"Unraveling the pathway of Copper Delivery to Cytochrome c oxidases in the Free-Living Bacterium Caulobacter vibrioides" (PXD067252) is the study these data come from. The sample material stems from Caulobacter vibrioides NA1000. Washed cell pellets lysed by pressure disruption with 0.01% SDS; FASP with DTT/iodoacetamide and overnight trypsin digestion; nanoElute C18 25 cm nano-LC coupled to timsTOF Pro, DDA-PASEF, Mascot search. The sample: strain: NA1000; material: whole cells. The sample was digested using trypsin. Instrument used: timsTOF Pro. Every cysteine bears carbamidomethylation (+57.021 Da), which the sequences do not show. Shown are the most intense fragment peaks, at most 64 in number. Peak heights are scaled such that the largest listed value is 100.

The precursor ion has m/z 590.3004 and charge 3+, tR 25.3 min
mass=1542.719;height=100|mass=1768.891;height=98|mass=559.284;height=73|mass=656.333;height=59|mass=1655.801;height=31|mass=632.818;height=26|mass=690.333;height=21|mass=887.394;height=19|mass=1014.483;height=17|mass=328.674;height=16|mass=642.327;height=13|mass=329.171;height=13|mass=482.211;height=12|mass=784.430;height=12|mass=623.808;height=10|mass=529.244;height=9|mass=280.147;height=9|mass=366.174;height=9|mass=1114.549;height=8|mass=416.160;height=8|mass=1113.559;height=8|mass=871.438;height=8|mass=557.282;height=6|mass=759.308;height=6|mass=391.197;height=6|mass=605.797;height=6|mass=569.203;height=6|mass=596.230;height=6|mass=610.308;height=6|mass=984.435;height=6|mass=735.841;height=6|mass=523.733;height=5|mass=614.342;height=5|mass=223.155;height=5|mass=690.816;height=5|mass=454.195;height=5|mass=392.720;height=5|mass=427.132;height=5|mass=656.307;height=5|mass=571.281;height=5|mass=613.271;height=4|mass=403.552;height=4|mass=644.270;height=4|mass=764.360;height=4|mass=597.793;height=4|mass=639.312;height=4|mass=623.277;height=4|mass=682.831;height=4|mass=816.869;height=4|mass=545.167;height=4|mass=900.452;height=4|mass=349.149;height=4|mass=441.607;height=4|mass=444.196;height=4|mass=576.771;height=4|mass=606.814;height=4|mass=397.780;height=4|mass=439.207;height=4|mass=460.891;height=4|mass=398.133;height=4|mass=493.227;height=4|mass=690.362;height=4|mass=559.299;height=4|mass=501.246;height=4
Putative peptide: ILYDHLDDKPPASER (0.99)
PTMs: none; Elemental formula: C78H121N21O26; Calculated monoisotopic mass: 1767.8792 Da; Matched intensity: 70%; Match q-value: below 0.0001; Source protein: Cytochrome cbb3 oxidase maturation protein ccoS (ccoS, A0A0H3C7F3); Position in protein: 41-55; Precursor neutral mass: 1767.879 Da
Annotated peaks: y5^2+ (280.147) | y6^2+ (328.674) | internal-DHL (366.174) | y3 (391.197) | y7^2+ (392.720) | internal-YDH (416.160) | internal-LYDH (529.244) | b9^2+ (557.282) | y5 (559.284) | y11-18^2+ (623.808) | y11^2+ (632.818) | y6-17 (639.312) | b5 (642.327) | y6 (656.333) | y12^2+ (690.333) | y7 (784.430) | y9 (1014.483) | b9 (1113.559) | y13 (1542.719) | y14 (1655.801) | precursor (1768.891)